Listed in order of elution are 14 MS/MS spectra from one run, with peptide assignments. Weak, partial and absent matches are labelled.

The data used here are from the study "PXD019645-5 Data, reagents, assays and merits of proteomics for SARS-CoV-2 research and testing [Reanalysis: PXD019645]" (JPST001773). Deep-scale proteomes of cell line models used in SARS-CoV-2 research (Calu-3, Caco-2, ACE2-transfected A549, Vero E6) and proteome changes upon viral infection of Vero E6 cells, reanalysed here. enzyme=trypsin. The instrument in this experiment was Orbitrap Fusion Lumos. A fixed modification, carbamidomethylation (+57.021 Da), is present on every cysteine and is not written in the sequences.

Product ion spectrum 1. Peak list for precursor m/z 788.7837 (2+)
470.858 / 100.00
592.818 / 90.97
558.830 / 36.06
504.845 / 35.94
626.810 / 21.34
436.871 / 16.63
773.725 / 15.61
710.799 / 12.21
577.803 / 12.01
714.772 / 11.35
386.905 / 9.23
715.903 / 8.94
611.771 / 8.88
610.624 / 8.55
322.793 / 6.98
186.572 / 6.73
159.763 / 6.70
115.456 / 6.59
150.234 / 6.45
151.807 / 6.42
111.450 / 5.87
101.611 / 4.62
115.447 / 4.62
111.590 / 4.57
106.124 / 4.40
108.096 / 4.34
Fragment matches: no ion series assigned
Rank 1: no reliable match

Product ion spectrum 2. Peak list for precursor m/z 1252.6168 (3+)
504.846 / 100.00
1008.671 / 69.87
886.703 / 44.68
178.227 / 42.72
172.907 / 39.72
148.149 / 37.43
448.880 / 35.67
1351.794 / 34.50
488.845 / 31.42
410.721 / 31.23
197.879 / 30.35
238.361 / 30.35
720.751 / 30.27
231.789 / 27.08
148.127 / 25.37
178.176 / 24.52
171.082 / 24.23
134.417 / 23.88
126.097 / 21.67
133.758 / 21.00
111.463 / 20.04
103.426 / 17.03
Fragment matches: no ion series assigned
Rank 1: unknown

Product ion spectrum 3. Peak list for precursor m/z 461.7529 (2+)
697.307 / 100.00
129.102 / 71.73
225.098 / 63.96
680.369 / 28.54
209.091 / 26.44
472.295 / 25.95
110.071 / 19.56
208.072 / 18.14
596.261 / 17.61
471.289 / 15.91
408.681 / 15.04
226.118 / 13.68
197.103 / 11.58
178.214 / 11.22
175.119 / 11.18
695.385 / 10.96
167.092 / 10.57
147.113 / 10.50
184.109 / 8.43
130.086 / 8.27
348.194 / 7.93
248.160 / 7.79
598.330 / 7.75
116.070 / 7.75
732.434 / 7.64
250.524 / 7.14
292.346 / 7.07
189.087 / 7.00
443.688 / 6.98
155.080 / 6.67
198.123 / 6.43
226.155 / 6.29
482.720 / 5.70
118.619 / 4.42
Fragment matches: no ion series assigned
Rank 1: no peptide assigned

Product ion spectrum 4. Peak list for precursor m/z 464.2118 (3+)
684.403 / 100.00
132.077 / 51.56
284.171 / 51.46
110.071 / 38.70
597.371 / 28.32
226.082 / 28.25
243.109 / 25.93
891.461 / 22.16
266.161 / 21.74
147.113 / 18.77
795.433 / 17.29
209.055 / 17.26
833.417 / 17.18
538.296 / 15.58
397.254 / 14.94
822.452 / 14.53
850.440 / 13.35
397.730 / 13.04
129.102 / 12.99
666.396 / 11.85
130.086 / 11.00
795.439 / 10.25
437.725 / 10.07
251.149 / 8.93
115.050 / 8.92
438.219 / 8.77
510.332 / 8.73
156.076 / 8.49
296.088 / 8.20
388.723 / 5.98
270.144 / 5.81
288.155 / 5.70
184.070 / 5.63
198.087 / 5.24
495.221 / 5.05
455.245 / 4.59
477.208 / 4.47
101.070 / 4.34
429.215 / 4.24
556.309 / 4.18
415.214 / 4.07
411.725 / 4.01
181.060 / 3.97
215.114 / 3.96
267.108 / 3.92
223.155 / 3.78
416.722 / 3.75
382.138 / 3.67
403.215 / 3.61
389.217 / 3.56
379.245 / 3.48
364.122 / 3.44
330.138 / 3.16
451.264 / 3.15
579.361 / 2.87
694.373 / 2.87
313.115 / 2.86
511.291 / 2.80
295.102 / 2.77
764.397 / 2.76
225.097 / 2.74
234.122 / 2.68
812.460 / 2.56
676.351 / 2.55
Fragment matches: no ion series assigned
Rank 1: none found

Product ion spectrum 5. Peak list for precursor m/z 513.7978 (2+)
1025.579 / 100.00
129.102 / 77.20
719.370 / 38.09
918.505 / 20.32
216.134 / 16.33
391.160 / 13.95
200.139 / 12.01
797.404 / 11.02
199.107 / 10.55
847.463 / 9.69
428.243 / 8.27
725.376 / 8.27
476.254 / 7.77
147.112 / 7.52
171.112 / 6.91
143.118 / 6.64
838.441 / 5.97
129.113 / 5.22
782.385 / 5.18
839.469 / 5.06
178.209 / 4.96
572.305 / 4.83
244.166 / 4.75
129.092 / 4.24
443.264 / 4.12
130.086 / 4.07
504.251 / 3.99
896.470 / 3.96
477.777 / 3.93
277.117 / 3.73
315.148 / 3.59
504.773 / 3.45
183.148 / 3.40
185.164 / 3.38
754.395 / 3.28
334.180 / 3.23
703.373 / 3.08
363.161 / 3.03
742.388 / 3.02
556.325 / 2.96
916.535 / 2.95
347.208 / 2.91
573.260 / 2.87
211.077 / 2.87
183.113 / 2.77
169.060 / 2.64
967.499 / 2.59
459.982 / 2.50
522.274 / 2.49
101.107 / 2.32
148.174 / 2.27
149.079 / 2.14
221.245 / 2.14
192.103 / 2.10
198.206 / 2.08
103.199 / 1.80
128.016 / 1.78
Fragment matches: no ion series assigned
Rank 1: unknown

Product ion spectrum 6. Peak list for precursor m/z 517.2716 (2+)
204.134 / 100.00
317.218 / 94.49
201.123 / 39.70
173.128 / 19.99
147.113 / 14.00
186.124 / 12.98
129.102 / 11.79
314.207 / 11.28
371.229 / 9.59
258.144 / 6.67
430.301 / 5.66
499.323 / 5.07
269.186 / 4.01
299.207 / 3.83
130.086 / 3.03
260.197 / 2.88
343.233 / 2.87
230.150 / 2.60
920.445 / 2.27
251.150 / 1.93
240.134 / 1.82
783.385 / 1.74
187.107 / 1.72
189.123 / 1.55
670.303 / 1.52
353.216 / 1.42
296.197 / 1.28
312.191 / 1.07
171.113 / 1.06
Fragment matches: no ion series assigned
Rank 1: no peptide assigned

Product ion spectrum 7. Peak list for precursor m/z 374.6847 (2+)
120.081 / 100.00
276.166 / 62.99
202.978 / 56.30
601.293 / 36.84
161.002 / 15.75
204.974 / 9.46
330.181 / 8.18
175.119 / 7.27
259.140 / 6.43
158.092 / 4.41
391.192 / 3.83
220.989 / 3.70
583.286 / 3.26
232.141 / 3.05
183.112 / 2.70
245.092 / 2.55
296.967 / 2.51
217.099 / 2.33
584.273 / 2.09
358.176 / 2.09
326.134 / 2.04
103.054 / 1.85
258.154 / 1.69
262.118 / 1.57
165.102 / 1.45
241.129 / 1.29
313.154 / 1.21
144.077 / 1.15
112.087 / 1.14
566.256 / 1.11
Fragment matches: no ion series assigned
Rank 1: no reliable match

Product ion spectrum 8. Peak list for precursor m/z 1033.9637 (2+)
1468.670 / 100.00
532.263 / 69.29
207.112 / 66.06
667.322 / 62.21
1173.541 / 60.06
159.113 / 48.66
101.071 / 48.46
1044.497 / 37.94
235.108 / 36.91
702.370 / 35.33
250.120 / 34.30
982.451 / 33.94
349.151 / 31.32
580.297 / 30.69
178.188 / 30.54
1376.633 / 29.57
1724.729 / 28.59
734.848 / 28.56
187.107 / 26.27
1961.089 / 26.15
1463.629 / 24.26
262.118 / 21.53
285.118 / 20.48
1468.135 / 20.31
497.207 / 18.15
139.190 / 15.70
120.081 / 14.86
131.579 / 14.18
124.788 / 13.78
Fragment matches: y6 at 580.297; y7 at 667.322; y10 at 982.451; y15 at 1468.670; y15(2+) at 734.848; b2 at 235.108; b3 at 349.151; a2 at 207.112; Imm-F at 120.081
Rank 1: SFNYSPNSSTSEVSSTSASK
Probability: 90%
Modifications: none
Precursor error: +2.5 ppm
Backbone bonds with an ion: 6 of 19
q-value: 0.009

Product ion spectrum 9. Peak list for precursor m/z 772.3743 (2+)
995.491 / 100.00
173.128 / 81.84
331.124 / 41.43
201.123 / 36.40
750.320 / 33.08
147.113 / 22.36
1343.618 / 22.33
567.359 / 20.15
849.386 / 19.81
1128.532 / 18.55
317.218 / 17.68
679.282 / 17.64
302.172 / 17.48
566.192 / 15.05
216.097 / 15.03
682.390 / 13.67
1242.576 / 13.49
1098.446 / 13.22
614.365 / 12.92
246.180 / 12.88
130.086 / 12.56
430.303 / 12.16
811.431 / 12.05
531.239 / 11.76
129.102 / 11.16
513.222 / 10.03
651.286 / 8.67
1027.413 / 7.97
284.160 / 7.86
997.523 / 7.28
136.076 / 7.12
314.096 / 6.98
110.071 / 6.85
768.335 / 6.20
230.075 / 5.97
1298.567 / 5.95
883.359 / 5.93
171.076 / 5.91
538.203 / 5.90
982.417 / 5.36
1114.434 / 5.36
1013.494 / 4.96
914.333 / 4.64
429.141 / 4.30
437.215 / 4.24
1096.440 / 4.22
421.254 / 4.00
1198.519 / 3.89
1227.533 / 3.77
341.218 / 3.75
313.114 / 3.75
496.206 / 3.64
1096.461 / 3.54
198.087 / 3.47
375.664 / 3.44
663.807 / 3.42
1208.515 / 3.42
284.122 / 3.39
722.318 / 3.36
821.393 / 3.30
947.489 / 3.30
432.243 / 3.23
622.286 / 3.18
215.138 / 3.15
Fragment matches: no ion series assigned
Rank 1: no peptide assigned

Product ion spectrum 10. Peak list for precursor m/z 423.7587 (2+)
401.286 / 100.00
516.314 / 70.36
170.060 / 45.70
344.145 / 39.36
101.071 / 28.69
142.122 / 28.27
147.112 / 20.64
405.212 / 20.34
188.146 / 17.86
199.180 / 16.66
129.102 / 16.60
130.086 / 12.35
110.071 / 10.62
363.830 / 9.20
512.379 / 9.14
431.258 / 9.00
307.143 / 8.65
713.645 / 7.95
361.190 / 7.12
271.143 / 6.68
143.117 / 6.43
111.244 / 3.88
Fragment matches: no ion series assigned
Rank 1: no confident match

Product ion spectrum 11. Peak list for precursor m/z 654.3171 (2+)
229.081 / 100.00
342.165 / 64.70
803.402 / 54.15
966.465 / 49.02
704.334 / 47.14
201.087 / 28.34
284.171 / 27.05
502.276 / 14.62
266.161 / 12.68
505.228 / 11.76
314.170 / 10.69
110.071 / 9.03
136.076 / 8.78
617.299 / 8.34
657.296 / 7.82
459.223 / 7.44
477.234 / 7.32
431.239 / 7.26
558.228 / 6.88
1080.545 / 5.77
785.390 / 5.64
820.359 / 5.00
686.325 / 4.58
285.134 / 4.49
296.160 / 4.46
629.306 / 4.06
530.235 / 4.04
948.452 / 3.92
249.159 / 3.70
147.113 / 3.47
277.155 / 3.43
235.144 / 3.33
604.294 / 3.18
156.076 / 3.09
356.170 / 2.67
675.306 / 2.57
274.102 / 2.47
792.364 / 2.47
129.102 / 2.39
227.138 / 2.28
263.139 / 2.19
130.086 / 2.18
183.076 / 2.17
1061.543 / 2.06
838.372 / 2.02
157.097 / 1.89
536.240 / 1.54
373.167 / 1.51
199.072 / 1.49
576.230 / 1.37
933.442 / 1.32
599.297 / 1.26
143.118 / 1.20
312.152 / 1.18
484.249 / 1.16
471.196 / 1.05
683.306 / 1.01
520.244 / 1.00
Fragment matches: no ion series assigned
Rank 1: unknown

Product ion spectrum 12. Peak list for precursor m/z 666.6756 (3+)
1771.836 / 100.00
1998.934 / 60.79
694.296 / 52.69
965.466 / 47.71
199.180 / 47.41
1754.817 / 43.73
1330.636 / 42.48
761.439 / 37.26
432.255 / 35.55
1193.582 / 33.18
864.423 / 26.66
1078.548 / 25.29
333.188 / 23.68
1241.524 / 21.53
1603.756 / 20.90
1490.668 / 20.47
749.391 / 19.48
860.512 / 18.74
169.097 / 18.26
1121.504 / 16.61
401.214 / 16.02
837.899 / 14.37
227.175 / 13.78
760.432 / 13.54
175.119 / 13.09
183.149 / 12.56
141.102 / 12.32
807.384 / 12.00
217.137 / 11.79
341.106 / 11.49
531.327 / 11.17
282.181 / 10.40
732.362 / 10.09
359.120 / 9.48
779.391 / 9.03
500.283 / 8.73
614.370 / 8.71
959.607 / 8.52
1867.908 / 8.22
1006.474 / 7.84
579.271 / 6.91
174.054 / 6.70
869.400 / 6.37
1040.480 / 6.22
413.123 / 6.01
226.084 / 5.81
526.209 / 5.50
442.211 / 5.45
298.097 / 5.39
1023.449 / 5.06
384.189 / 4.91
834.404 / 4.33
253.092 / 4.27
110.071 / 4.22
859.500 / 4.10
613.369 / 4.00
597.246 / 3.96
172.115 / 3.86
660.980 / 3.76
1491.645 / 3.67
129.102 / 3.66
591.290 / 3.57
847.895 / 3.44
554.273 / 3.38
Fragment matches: no ion series assigned
Rank 1: no reliable match
Some peaks fit a peptide that may have been co-isolated: ENDLVFLVPER, charge 2, m/z 665.85; its peaks: y1 at 175.119; b3 at 359.120; y3 at 401.214; y4 at 500.283; y5 at 613.369; y6 at 760.432; y7 at 859.500

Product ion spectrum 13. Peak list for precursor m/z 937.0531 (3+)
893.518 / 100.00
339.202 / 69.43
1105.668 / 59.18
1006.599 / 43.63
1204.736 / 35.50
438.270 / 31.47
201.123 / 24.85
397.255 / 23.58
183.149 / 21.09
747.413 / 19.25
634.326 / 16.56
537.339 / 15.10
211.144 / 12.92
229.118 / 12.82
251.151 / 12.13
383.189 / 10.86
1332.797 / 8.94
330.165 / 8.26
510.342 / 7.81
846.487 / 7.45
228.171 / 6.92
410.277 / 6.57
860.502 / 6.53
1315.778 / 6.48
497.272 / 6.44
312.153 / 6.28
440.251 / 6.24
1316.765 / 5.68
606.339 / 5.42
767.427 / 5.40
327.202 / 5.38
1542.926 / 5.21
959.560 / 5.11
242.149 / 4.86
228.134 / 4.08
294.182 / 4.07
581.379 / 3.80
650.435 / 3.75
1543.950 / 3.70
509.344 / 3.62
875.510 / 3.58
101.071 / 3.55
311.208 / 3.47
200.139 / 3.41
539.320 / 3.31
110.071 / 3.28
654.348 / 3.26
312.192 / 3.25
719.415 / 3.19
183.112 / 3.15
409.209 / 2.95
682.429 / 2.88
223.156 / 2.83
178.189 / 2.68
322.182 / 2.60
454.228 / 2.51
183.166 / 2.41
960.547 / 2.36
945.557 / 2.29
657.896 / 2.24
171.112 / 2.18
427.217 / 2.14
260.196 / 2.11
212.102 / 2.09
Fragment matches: no ion series assigned
Rank 1: no reliable match

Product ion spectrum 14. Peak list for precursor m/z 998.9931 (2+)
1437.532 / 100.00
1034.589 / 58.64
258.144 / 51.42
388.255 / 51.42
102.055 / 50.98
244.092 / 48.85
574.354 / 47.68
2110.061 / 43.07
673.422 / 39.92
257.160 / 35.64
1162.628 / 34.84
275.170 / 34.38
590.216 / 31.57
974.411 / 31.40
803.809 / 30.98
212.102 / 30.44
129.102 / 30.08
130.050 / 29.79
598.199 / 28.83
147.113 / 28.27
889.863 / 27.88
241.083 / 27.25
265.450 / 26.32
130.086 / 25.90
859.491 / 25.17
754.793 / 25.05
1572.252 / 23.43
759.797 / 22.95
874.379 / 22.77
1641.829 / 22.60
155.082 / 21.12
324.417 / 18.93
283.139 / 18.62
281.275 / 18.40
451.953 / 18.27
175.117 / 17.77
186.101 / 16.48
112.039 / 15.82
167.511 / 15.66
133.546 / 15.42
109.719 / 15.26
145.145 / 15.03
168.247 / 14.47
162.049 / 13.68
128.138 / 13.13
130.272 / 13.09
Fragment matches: no ion series assigned
Rank 1: unassigned